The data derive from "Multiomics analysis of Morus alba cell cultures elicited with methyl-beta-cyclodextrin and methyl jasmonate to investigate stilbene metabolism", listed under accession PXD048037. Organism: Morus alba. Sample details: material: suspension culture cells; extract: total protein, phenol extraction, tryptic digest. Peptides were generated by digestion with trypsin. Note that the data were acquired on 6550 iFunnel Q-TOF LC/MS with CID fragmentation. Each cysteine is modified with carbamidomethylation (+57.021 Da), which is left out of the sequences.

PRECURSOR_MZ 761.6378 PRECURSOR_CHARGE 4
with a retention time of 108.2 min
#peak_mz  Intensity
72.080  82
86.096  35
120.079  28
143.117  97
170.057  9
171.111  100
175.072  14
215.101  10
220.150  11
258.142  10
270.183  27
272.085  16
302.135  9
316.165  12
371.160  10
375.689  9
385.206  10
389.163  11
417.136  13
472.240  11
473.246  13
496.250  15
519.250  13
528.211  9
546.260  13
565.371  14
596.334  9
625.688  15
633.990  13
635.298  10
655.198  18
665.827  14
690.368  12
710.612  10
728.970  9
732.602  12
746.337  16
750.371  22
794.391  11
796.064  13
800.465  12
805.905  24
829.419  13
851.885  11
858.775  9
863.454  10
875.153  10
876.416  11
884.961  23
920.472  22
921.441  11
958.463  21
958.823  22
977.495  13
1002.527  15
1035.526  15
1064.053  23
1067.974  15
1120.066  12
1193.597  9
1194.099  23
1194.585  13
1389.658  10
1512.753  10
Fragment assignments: 750.371 -> y6+ | 375.689 -> y6++ | 863.454 -> y7+ | 805.905 -> y13++ | 884.961 -> y15++ | 920.472 -> y16++ | 1120.066 -> y20++ | 1193.597 -> y21++ | 796.064 -> y21+++ | 958.463 -> y26+++ | 171.111 -> b2+ | 270.183 -> b3+ | 385.206 -> b4+ | 472.240 -> b5+ | 258.142 -> y2-H2O+ | 635.298 -> y5-H2O+ | 690.368 -> y11-H2O++ | 143.117 -> a2+ | 175.072 -> internal-SS | 215.101 -> internal-VD | 302.135 -> internal-VDS | 389.163 -> internal-VDSS | 72.080 -> immonium V | 86.096 -> immonium L/I | 120.079 -> immonium F | 1194.099 -> y21++ 13C
Rank 1: AVVDSSVFNGDLASAVNHIFHLPETFEK
Confidence: highly likely, 90%
Runners-up: nothing close
Chemical formula: C138H207N35O43; Theoretical neutral mass: 3042.5087 Da; Share of listed intensity explained: 57%; Residues the ladder does not order: A1-V2, S6-V7, N9-L12, S14-A15, V16-H21, P23-K28